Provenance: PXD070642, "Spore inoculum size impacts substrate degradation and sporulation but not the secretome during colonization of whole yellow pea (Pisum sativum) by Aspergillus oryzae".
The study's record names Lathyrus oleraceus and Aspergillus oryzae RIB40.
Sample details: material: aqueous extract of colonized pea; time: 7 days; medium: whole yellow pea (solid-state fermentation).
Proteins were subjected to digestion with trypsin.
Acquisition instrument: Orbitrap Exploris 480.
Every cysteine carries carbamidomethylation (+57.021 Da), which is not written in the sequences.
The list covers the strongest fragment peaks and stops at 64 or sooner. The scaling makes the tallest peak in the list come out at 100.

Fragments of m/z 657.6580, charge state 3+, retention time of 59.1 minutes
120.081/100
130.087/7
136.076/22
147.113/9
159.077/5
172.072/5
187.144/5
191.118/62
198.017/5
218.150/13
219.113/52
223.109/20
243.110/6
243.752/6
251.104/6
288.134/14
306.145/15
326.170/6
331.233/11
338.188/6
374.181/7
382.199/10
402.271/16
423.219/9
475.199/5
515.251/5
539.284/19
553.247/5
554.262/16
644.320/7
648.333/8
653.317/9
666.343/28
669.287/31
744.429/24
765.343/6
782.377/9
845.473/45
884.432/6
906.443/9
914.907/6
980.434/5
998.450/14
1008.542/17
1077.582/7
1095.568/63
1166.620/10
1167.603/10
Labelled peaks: y2 +YR 338.188, y4 +SE 554.262, y5 +D 669.287, y6 +I 782.377, y8 +DT 998.450, y11²⁺ +PPL 653.317, b2 +WT 288.134, b5 +GHA 553.247, b6 +I 666.343, b7²⁺ +P 382.199, y6-NH3 765.343, y8-H2O 980.434, y11-H2O²⁺ 644.320, y16-NH3²⁺ 884.432, b6-H2O 648.333, PLD internal 326.170, immonium Y 136.076
Candidates: {"WTGHAIPPLDTIDSEYR": "high"}
Error: -0.6 ppm | Explained intensity: 26% | Backbone bonds with an ion: 9 of 16 | From protein: DNA, SC011 (AO090011000198, Q2U128) | Observed mass: 1969.952 Da
Probable second peptide in the scan: FASYTNDIALAK, charge 2, m/z 657.34; its peaks: y1 147.113, y2 218.150, b2 219.113, b3 306.145, y3 331.233, y4 402.271, y7 744.429, y8 845.473, y9 1008.542, y10 1095.568, y11 1166.620